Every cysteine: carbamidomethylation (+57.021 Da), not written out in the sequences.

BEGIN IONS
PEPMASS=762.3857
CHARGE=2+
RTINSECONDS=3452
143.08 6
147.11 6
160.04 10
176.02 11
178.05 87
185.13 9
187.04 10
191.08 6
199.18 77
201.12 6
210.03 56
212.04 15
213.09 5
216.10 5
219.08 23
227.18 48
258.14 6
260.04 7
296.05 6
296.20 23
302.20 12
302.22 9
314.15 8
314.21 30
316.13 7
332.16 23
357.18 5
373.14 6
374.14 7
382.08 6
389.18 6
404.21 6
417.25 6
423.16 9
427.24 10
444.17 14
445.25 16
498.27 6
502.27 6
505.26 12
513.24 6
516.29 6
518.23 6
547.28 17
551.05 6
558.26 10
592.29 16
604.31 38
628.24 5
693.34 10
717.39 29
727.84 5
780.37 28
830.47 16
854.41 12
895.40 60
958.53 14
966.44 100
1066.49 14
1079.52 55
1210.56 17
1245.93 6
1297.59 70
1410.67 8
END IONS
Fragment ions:
147.11,y(1) +K
404.21,y(3) +QE
505.26,y(4) +T
592.29,y(5) +S
693.34,y(6) +T
780.37,y(7) +S
895.40,y(8) +D
966.44,y(9) +A
1079.52,y(10) +L
1210.56,y(11) +M
1297.59,y(12) +S
1410.67,y(13) +L
227.18,b(2) +IL
314.21,b(3) +S
445.25,b(4) +M
258.14,y(2)-H2O
296.20,b(3)-H2O
427.24,b(4)-H2O
199.18,a(2)
417.25,a(4)
185.13,internal-LA
191.08,internal-SM-CO
201.12,internal-LS
219.08,internal-SM
314.15,internal-LSM-H2O
332.16,internal-LSM
Interpretation: ILSMLADSTSTQEK
Assignment confidence: high, 99%
Mods: none
Formula: C63H110N16O25S
Calculated mass: 1522.7549 Da
Mass error: +1.3 ppm
Backbone bonds with an ion: 12 of 13
From protein: Zinc finger protein 318 (ZNF318, Q5VUA4)
Position in protein: 510-523
Taxon: Homo sapiens
Observed mass: 1522.757 Da
Order taken from the database: Q12-E13

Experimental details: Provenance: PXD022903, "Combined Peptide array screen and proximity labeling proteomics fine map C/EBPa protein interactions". The sample was obtained from Homo sapiens. Experimental condition: strain: NB4; material: cells; extract: neutravidin pulldown of biotinylated proteins; method: BioID, label-free DDA, Q Exactive HF-X. The enzyme used for digestion was trypsin. Acquired with HCD fragmentation.